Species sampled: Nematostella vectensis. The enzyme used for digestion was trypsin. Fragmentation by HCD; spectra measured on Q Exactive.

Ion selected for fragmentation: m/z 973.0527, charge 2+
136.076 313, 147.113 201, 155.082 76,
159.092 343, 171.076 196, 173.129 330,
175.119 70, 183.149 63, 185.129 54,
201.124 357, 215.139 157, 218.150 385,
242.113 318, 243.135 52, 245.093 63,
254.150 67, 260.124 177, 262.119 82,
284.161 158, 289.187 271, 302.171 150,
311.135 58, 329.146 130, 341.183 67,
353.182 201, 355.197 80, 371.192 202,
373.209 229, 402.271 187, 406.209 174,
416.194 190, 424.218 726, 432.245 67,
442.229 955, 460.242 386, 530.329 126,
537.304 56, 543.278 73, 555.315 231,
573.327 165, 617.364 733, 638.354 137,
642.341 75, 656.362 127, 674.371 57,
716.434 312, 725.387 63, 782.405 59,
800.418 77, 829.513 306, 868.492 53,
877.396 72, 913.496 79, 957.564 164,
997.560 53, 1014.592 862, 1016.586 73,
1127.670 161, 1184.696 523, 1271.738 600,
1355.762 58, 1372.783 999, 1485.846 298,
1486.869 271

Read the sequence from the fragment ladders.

The uncharged mass of the precursor at m/z 973.0527 (2+) is 1944.091 Da.

y ions in order from the C-terminus, measured from water plus a proton (19.018):
y1 147.113: +128.095 = K
y2 218.150: +71.037 = A
y3 289.187: +71.037 = A
y4 402.271: +113.084 = L/I
y5 530.329: +128.058 = Q
y6 617.364: +87.035 = S
y7 716.434: +99.070 = V
y8 829.513: +113.079 = L/I
y9 957.564: +128.051 = Q
y10 1014.592: +57.028 = G
y11 1127.670: +113.078 = L/I
y12 1184.696: +57.026 = G
y13 1271.738: +87.042 = S
y14 1372.783: +101.045 = T
Delta (MH+ - last y): 572.32 = a gap, not read here

b ions read from the N-terminal end; the starting point is a proton (1.007):
b2 201.124: +200.117 = possibly L/I + S, or T + V
b3 302.171: +101.047 = T
b5 460.242: +158.071 = possibly A + S, or G + T
b6 573.327: +113.085 = L/I
b7 674.371: +101.044 = T

From these steps alone: <200.117>T<158.071>LTSGLGQLVSQLAAK. Each L may be isoleucine.

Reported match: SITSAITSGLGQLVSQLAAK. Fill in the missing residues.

SI accounts for the 200.117 gap (calc. 200.116).
SA accounts for the 158.071 gap (calc. 158.069).
Whole peptide: calculated 1944.089 Da, measured 1944.091.

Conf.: 99%
Labelled peaks: 147.113 (y_1), 218.150 (y_2), 289.187 (y_3), 402.271 (y_4), 530.329 (y_5), 617.364 (y_6), 716.434 (y_7), 829.513 (y_8), 957.564 (y_9), 1014.592 (y_10), 1127.670 (y_11), 1184.696 (y_12), 1271.738 (y_13), 1372.783 (y_14), 1485.846 (y_15), 201.124 (b_2), 302.171 (b_3), 460.242 (b_5), 573.327 (b_6), 674.371 (b_7), 997.560 (y_10-NH3), 1355.762 (y_14-NH3), 284.161 (b_3-H2O), 371.192 (b_4-H2O), 442.229 (b_5-H2O), 555.315 (b_6-H2O), 656.362 (b_7-H2O), 800.418 (b_9-H2O), 913.496 (b_10-H2O), 173.129 (a_2), 432.245 (a_5), 185.129 (int(AI)), 215.139 (int(IT)), 242.113 (int(TSA-H2O)), 260.124 (int(TSA)), 373.209 (int(ITSA))